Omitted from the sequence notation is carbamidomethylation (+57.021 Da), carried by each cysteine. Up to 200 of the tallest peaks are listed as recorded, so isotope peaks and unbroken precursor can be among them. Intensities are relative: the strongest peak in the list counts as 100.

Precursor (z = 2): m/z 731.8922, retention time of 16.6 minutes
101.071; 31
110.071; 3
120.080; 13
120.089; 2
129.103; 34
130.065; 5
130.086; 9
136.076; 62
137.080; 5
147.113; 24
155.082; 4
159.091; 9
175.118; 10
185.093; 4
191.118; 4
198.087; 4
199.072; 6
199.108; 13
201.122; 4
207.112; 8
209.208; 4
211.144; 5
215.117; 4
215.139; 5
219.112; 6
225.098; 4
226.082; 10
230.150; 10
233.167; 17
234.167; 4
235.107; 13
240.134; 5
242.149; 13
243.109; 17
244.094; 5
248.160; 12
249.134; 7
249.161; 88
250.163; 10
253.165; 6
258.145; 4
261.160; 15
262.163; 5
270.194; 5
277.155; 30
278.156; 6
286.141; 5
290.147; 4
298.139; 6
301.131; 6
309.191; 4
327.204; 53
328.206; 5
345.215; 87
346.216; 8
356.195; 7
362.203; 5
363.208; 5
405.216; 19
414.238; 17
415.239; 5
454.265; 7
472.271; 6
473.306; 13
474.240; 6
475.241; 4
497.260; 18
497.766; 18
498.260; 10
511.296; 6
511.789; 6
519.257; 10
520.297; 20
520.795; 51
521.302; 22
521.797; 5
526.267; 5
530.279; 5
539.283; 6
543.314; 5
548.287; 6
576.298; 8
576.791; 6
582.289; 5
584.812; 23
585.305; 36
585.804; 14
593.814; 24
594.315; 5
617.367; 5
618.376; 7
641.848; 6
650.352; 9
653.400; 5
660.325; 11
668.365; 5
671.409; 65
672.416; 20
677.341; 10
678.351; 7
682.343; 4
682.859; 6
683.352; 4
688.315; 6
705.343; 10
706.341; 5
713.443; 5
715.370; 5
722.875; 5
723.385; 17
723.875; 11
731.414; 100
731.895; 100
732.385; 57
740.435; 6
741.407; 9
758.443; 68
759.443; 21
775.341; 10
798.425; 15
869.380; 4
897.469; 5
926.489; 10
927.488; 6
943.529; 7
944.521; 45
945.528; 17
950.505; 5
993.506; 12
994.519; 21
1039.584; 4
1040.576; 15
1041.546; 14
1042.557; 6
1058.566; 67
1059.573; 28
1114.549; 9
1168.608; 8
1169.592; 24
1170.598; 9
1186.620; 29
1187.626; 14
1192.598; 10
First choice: YLQNWSPTKPTK
Certainty: fairly confident
Monoisotopic mass: 1461.7616 Da
Precursor error: +5.6 ppm
Cleavages seen: 10 of 11
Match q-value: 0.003
Protein: Protein Flattop (CFAP126, Q5VTH2)
Species: Homo sapiens
Observed mass: 1461.770 Da
Ion assignments: [(101.071, "imm. Q"), (129.103, "y1-H2O"), (130.086, "y1-NH3"), (136.076, "imm. Y"), (137.080, "imm. Y M+1"), (147.113, "y1"), (159.091, "imm. W"), (185.093, "internal SP"), (199.108, "internal PT"), (230.150, "y2-H2O"), (242.149, "internal LQ"), (243.109, "internal QN"), (248.160, "y2"), (249.161, "a2"), (250.163, "a2 M+1"), (277.155, "b2"), (278.156, "b2 M+1"), (286.141, "internal SPT"), (301.131, "internal NW"), (327.204, "y3-H2O"), (328.206, "y3-H2O M+1"), (345.215, "y3"), (346.216, "y3 M+1"), (356.195, "internal LQN"), (405.216, "b3"), (414.238, "internal SPTK"), (415.239, "internal SPTK M+1"), (473.306, "y4"), (519.257, "b4"), (584.812, "y10-H2O 2+"), (585.305, "y10-NH3 2+"), (585.804, "y10-NH3 2+ M+1"), (593.814, "y10 2+"), (594.315, "y10 2+ M+1"), (641.848, "y11-NH3 2+"), (650.352, "y11 2+"), (653.400, "y6-H2O"), (671.409, "y6"), (672.416, "y6 M+1"), (677.341, "a5"), (688.315, "b5-NH3"), (705.343, "b5"), (706.341, "b5 M+1"), (722.875, "precursor-H2O 2+"), (740.435, "y7-H2O"), (741.407, "y7-NH3"), (758.443, "y7"), (759.443, "y7 M+1"), (775.341, "b6-NH3"), (944.521, "y8"), (945.528, "y8 M+1"), (1041.546, "y9-NH3"), (1042.557, "y9-NH3 M+1"), (1058.566, "y9"), (1059.573, "y9 M+1"), (1168.608, "y10-H2O"), (1169.592, "y10-NH3"), (1170.598, "y10-NH3 M+1"), (1186.620, "y10"), (1187.626, "y10 M+1")]

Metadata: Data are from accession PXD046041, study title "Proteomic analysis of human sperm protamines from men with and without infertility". The specimen is from Homo sapiens. Conditions of this sample: material: sperm; extract: acid-extracted protamines, gel bands of protamine 1 and 2. Peptides were produced with trypsin as the protease. The instrument used was Orbitrap Fusion Lumos.